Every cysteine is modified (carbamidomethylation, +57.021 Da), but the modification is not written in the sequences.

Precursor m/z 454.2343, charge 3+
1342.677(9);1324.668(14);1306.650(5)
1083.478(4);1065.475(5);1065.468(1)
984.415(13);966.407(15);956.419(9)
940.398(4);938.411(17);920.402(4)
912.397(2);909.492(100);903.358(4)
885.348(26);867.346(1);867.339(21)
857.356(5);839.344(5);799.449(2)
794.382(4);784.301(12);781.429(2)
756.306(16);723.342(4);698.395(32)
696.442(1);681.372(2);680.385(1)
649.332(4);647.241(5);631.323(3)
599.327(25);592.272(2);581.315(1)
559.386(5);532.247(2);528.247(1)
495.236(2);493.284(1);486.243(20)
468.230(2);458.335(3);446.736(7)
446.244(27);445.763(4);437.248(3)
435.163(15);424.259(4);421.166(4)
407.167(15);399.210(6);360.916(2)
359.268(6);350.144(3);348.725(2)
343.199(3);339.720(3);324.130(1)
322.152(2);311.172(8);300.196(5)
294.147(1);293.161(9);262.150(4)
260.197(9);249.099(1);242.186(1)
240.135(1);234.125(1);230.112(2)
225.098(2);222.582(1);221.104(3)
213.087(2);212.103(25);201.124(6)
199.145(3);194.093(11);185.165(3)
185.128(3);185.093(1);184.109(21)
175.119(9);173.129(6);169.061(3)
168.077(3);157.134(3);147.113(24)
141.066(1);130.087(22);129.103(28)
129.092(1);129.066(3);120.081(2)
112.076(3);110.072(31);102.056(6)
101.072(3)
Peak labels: y1 147.113 | y2 260.197 | y3 359.268 | y4 458.335 | y5 559.386 | y6 696.442 | y6^2+ 348.725 | b8 903.358 | y1-18 129.103 | y1-17 130.087 | y2-18 242.186 | y6-18^2+ 339.720 | y8-18^2+ 445.763 | b2-18 169.061 | b4-18 435.163 | b6-18 647.241 | b7-18 784.301 | b8-18 885.348 | b9-18 984.415 | b10-18 1083.478 | a1 102.056 | int GEH 324.130 | int HPD 350.144 | int PDHTVV 649.332 | imm(H) 110.072
Peptide matches:
1) EGEHPDHTVVIK, very high, 99%
Cleavages seen: 6 of 11; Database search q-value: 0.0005; From protein: inositol-3-phosphate synthase (SMACR_06543, A0A8S8ZXD5); Protein positions: 397-408; Neutral mass: 1359.681 Da

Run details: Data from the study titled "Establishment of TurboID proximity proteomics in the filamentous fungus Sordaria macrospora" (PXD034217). Source species: Sordaria macrospora. Experimental condition: material: mycelium; medium: Sordaria Westergaard's medium with 50 nM biotin and 40 mg/L arginine; time: 4 days growth; treatment: biotin boost 10 µM, 30 min; extract: biotin affinity purification (Strep-Tactin). The peptides result from digestion with trypsin. The instrument was Q Exactive HF. Where isotope peaks gave a fragment's charge, it was converted to its singly charged m/z.